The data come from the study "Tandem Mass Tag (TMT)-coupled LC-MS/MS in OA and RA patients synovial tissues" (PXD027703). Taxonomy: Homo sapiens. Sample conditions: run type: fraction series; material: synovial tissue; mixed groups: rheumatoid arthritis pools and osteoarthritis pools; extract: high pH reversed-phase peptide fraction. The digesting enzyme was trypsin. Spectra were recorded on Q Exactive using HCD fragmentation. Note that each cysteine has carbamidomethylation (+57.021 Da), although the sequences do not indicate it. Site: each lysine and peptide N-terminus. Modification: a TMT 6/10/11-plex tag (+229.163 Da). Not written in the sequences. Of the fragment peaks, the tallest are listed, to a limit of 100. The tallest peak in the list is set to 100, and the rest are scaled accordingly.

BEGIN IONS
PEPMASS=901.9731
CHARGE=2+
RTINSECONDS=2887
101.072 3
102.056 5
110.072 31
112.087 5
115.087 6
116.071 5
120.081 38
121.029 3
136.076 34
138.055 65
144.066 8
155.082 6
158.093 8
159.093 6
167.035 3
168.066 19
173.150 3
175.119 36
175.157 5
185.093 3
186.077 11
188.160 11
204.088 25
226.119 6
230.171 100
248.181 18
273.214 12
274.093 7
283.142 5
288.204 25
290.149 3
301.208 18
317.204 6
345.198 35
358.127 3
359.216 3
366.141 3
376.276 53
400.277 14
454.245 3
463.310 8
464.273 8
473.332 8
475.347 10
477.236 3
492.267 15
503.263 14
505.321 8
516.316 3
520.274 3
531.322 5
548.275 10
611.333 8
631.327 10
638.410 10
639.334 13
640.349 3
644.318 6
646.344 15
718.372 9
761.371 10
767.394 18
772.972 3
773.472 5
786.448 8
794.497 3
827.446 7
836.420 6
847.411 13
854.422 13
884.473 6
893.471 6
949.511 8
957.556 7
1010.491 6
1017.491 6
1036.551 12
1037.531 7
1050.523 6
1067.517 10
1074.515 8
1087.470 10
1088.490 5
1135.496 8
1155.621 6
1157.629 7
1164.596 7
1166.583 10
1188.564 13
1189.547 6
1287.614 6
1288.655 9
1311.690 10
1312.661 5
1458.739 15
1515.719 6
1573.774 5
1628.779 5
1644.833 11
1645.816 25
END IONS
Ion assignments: y1 +R = 175.12, y2 +L = 288.20, y4 +VE = 516.32, y7 +GNV = 786.45, y8 +Y = 949.51, y9 +S = 1036.55, y10 +Q = 1164.60, y12 +FF = 1458.74, b1 +D = 345.20, b2 +F = 492.27, b3 +F = 639.33, b4 +Q = 767.39, b5 +S = 854.42, b6 +Y = 1017.49, b7 +G = 1074.52, b8 +N = 1188.56, b9 +V = 1287.61, y1-NH3 = 158.09, b5-H2O = 836.42, a1 = 317.20, a2 = 464.27, a3 = 611.33, imm. Q = 101.07, imm. E = 102.06, imm. R-NH3 = 112.09, imm. F = 120.08, imm. Y = 136.08, intact tag = 230.17
Best match: DFFQSYGNVVELR
Chance of being right: 99%
Not ruled out: none close
Chemical formula: C80[13C]4H124N19[15N]O24; Error: +6.4 ppm; Share of listed intensity explained: 40%; Cleavages seen: 11 of 12; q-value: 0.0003; From protein: Ras GTPase-activating protein-binding protein 1 (G3BP1, Q13283); Species: Homo sapiens